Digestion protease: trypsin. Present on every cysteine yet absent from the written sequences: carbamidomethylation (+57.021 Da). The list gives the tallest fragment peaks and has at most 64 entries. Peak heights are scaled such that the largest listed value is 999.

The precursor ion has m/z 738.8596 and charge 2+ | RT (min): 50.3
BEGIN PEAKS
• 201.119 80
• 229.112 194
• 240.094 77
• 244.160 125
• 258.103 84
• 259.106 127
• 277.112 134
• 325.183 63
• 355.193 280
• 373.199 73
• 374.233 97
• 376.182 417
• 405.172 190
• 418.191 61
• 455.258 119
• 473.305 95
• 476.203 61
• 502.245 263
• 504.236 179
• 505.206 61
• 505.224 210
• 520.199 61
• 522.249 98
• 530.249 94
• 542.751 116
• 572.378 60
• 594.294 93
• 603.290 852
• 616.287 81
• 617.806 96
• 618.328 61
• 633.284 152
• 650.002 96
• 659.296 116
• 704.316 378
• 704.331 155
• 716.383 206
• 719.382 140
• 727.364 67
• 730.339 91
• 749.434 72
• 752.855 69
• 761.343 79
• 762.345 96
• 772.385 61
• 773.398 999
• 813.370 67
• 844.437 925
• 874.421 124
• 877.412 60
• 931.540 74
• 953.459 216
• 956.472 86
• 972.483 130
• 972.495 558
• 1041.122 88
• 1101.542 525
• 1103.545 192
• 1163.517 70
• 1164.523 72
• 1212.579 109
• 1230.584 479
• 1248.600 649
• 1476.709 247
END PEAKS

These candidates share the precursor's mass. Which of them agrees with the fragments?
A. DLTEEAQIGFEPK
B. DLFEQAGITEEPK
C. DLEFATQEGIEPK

Answer: B, DLFEQAGITEEPK. Matches among the b and y ions: 2 for A, 14 for B and 3 for C.

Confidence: 99%
Peak labels: y7+ = 773.398, y8+ = 844.437, y5+ = 603.290, y11+ = 1248.600, y9+ = 972.495, y10+ = 1101.542, y11-H2O+ = 1230.584, b3+ = 376.182, y3-H2O+ = 355.193, y4+ = 502.245, prec+ = 1476.709, b4+ = 505.224, y6+ = 716.383, FEQ internal = 405.172, b6+ = 704.331, b5+ = 633.284, y2+ = 244.160, b8+ = 874.421, y10-NH3++ = 542.751, prec-NH3++ = 730.339, y11-NH3++ = 616.287, a2+ = 201.119, b7+ = 761.343, y3+ = 373.199